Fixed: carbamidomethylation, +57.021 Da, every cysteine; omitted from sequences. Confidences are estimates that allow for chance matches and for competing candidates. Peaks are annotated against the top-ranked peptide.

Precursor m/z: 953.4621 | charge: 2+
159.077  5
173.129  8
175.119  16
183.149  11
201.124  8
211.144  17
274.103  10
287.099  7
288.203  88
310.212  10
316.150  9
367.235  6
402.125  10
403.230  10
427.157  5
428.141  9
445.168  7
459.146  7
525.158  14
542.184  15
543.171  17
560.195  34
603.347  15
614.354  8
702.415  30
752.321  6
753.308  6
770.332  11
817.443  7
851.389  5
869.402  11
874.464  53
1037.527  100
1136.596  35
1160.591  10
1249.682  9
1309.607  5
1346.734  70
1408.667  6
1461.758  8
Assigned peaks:
y1+	175.119
y2+	288.203
y3+	403.230
y5+	603.347
y6+	702.415
y7+	817.443
y8+	874.464
y9+	1037.527
y10+	1136.596
y11+	1249.682
y12+	1346.734
y13+	1461.758
b2+	159.077
b3+	274.103
b5+	445.168
b6+	560.195
b8+	770.332
b9+	869.402
b5-H2O+	427.157
b5-NH3+	428.141
b6-H2O+	542.184
b6-NH3+	543.171
b8-H2O+	752.321
b8-NH3+	753.308
b9-H2O+	851.389
int(SI-CO)	173.129
int(PL-CO)	183.149
int(SI)	201.124
int(PL)	211.144
int(DGN)	287.099
int(PLV)	310.212
int(SID)	316.150
int(DGND)	402.125
Interpretation: TGDGNDPLVYGDVSIDLR, probability 0.99
Modifications: none | Calculated mass: 1904.9116 Da | Precursor mass error: -1.0 ppm | Backbone bonds with an ion: 14 of 17 | Source protein: Two-component system response regulator (FRAAL6583, Q0RBI0) | Position in protein: 101-118 | Protein's organism: Frankia alni | Measured neutral mass: 1904.910 Da | Order taken from the database: T1-G2, G4-N5, S14-I15

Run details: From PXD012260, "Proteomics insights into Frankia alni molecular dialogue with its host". The sample was prepared from Frankia alni ACN14a. Proteomic profiling of the nitrogen-fixing actinobacterium Frankia alni ACN14a to define proteins involved in its molecular dialogue with its actinorhizal plant host. Conditions of this sample: strain: ACN14a. Digestion was done with trypsin. The data come from Q Exactive.